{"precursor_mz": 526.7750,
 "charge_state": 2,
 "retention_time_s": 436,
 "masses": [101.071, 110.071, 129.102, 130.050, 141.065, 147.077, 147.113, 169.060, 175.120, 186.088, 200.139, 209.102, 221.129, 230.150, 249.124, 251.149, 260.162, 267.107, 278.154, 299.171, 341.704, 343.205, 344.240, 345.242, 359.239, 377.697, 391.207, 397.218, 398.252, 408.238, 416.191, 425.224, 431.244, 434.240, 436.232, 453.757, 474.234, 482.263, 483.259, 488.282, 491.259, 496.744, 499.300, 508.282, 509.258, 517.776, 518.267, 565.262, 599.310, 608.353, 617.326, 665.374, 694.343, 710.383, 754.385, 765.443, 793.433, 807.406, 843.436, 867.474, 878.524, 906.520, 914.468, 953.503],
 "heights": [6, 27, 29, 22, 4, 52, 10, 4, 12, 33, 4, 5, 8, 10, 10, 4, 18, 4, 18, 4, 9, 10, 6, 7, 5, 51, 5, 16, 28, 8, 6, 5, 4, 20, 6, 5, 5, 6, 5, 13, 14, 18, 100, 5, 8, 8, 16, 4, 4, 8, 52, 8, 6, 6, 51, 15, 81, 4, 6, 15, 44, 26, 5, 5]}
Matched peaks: 175.120 y1 +R, 359.239 y3 +IA, 488.282 y4 +E, 617.326 y5 +E, 754.385 y6 +H, 377.697 y6²⁺, 867.474 y7 +L, 434.240 y7²⁺, 491.259 y8²⁺ +N, 186.088 b2 +AN, 299.171 b3 +L, 436.232 b4 +H, 807.406 b7 +EEI, 599.310 y5-H2O, 482.263 y8-H2O²⁺, 169.060 b2-NH3, 408.238 a4, 517.776 p-H2O²⁺, 518.267 p-NH3²⁺, 110.071 imm. H
First choice: ANLHEEIAR - high
Mods: none; Formula: C44H73N15O15; Theoretical neutral mass: 1051.5411 Da; Precursor mass error: -5.3 ppm; Bonds covered: 8 of 8; Neutral mass: 1051.535 Da; Specificity: one end was not made by the enzyme; Residues whose order the peaks leave open: none

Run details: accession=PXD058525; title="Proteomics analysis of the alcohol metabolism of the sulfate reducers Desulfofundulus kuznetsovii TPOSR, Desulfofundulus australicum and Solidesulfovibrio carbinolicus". The sample: organism: Desulfofundulus kuznetsovii; strain: TPOSR; material: cells; genotype: wild type; treatment: electron donor: lactate (control); dose: 20 mM; time: mid-exponential phase; setting: 55 °C. The proteins had been digested by trypsin. Spectra were acquired by HCD fragmentation; the instrument was Orbitrap Exploris 480.